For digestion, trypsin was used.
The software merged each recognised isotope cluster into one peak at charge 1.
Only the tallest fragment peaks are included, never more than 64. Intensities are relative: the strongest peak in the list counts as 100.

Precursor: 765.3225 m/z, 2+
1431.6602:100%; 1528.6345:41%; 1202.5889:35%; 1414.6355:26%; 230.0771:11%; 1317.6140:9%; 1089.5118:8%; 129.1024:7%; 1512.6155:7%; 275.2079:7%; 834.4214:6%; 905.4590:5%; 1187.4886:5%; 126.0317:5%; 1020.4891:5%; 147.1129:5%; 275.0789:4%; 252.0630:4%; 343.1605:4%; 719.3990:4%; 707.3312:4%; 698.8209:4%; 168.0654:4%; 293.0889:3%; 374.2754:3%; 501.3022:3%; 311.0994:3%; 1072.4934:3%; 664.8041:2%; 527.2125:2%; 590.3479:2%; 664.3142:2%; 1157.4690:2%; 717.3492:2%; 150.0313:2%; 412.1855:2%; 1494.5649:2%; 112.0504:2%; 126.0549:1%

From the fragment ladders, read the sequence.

Precursor m/z 765.3225 at 2+ works out to 1528.630 Da neutral mass.

We read the y series from the C-terminus, starting from water plus a proton (19.018):
y1 147.1129: +128.0951 = K
y2 275.2079: +128.0950 = K
y3 374.2754: +99.0675 = V
y5 590.3479: +216.0725 = possibly D + T, or E + S (order not shown)
y6 719.3990: +129.0511 = E
y7 834.4214: +115.0224 = D
y8 905.4590: +71.0376 = A
y9 1020.4891: +115.0301 = D
y10 1187.4886: +166.9995 = S(+79.97)
Delta (MH+ - last y): 342.15 = an open gap

From the N-terminus, the b series, with one proton (1.007) as its origin:
b2 230.0771: +229.0698 = possibly D + N (order not shown)
b3 343.1605: +113.0834 = L/I

These steps get as far as [229.0698]LS(+79.97)DADE[216.0725]VKK, leaving the gaps open. I and L are not distinguished.

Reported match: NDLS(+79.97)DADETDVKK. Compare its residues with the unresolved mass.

- ND: calculated 229.070, observed 229.0698
- TD: calculated 216.075, observed 216.0725
Peptide mass: 1528.629 Da (calculated).

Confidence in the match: 99%
Annotated peaks: 129.1024 [y1-H2O+] | 147.1129 [y1+] | 230.0771 [b2+] | 275.2079 [y2+] | 343.1605 [b3+] | 374.2754 [y3+] | 412.1855 [b4-H3PO4+] | 527.2125 [b5-H3PO4+] | 590.3479 [y5+] | 719.3990 [y6+] | 834.4214 [y7+] | 905.4590 [y8+] | 1020.4891 [y9+] | 1089.5118 [y10-H3PO4+] | 1157.4690 [b11-H3PO4+] | 1187.4886 [y10+] | 1202.5889 [y11-H3PO4+] | 1317.6140 [y12-H3PO4+]